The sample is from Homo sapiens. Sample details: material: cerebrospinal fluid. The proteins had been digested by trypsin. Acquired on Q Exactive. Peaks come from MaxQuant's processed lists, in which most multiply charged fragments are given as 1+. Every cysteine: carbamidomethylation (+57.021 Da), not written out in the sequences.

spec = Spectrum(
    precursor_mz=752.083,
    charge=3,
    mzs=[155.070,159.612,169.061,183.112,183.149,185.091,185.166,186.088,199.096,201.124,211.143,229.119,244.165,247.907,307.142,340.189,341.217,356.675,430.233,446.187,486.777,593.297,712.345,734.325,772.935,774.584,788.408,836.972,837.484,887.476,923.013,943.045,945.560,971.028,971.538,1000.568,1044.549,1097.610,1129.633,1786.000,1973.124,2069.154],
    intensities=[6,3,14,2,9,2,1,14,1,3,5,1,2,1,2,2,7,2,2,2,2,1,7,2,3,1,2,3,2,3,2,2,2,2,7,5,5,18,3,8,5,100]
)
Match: unidentified
Measured neutral mass: 2253.227 Da